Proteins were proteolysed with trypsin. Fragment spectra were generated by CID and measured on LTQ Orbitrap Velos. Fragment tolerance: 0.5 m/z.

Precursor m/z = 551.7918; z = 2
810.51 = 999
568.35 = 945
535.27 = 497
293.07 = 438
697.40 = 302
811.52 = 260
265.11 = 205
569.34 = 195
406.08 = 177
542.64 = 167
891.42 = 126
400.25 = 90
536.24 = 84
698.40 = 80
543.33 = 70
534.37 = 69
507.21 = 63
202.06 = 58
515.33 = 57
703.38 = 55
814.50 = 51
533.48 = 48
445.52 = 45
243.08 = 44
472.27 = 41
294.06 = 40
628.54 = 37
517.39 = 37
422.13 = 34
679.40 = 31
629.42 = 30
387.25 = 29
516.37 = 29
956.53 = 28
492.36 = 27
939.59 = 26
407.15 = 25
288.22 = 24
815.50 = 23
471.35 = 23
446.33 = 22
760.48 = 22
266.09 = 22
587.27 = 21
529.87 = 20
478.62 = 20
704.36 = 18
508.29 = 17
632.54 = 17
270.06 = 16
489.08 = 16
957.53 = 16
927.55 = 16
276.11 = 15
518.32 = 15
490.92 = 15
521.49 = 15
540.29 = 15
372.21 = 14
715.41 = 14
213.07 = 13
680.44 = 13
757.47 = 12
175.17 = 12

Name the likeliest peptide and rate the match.
YELEPAPGVK
How sure: 0.99

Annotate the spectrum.
a2 = 265.11, b2 = 293.07, y4 = 400.25, b3 or y8(2+) = 406.08, y5 = 471.35, a4 = 507.21, b4 = 535.27, b4 iso1 = 536.24, precursor-18(2+) = 542.64, y6 = 568.35, y6 iso1 = 569.34, y7-18 = 679.40, y7 = 697.40, y7 iso1 = 698.40, b6 = 703.38, b6 iso1 = 704.36, y8 = 810.51, y8 iso1 = 811.52, y9 = 939.59, b9 = 956.53, b9 iso1 = 957.53

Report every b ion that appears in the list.
b2, b4, b6 and b9.

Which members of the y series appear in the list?
y4, y5, y6, y7, y8 and y9.